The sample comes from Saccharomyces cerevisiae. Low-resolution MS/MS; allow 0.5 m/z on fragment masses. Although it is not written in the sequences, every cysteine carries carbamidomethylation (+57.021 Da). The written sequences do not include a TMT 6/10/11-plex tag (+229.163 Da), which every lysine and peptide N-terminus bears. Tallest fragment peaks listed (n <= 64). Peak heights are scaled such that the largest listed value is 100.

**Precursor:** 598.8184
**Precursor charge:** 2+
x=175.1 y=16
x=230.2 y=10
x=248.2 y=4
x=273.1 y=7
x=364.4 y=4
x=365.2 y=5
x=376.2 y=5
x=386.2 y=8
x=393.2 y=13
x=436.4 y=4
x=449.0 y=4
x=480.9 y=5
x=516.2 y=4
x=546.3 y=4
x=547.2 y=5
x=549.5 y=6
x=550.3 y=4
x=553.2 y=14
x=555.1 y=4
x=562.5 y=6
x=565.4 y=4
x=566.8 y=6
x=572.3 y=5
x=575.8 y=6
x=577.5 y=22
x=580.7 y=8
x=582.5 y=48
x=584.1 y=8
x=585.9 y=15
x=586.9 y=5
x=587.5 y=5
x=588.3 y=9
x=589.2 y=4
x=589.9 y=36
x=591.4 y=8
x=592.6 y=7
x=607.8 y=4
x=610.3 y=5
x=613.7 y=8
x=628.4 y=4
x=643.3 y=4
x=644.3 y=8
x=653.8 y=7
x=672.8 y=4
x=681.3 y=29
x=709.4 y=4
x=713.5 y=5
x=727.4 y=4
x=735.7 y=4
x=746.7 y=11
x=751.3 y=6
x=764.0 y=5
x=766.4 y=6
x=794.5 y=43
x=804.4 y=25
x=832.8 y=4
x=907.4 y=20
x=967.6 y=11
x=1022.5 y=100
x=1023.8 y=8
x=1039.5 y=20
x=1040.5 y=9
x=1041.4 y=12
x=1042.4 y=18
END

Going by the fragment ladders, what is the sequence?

Given a precursor m/z of 598.8184 and a charge of 2+, the neutral mass equals 1195.622 Da.

Starting from water plus a proton (19.018), the y series reads from the C-terminus:
y1 175.1: +156.1 = R
y? 516.2: +341.1 = an unassigned stretch
y? 644.3: +128.1 = a gap, perhaps Q, or A + G
y? 804.4: +160.1 = C(+57.02)
Taking the last y ion from MH+ leaves 392.2 = Y with the terminal +229.16

b series read N-terminus first; origin at a proton (1.007):
b1 393.2: +392.2 = Y with the terminal +229.16
b2 553.2: +160.0 = C(+57.02)
b3 610.3: +57.1 = G
b4 681.3: +71.0 = A
b5 794.5: +113.2 = L/I
b6 907.4: +112.9 = L/I
b7 1022.5: +115.1 = D
Whole peptide (MH+, less water) minus the last b ion: 156.1 = R

The peptide YCGAILDR is the match, with a theoretical mass of 1195.622 Da. The mass differences alone cannot distinguish L from I.

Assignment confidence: 99%
Labelled peaks: 175.1 [y1] | 516.2 [y4] | 644.3 [y6] | 804.4 [y7] | 393.2 [b1] | 553.2 [b2] | 610.3 [b3] | 681.3 [b4] | 794.5 [b5] | 907.4 [b6] | 1022.5 [b7] | 273.1 [y2-NH3] | 386.2 [y3-NH3] | 365.2 [a1] | 766.4 [a5] | 589.9 [p-H2O^2]